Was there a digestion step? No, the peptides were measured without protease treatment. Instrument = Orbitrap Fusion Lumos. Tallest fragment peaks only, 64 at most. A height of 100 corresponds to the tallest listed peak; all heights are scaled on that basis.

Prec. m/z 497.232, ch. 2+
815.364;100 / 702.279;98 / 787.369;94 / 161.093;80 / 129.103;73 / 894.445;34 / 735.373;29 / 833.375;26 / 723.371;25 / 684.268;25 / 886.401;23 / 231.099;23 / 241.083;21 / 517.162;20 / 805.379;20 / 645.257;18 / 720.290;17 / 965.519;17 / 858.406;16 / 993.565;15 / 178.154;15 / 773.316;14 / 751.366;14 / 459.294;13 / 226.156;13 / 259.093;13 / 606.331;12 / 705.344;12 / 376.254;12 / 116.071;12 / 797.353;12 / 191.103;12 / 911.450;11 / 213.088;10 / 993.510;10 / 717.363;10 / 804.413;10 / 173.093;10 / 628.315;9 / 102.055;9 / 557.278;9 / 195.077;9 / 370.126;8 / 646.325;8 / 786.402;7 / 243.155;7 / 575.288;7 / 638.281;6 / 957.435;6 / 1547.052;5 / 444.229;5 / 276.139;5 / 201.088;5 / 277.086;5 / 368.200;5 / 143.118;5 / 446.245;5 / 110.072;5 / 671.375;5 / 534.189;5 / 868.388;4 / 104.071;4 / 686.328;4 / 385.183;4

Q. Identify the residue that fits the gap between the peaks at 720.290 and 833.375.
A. They sit 113.085 apart, and that matches leucine or isoleucine (L/I) (residue mass 113.084).

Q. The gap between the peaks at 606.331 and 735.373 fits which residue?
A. They sit 129.042 apart, and that matches glutamate (E) (residue mass 129.043).

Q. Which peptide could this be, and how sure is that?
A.
* EEEM[+15.9949]KGIAA (confidence 0.99)

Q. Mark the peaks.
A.
815.364	b7-H2O
702.279	b6-H2O
161.093	y2
735.373	y7
833.375	b7
886.401	b8-H2O
231.099	a2
241.083	b2-H2O
517.162	b4-H2O
805.379	a7
645.257	b5-H2O
720.290	b6
459.294	y5
259.093	b2
606.331	y6
717.363	y7-H2O
102.055	a1
370.126	b3-H2O
276.139	internal M[+15.9949]K
277.086	internal EM[+15.9949]
446.245	internal M[+15.9949]KGI
671.375	y7-CH4SO

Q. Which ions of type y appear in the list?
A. y2, y5, y6 and y7.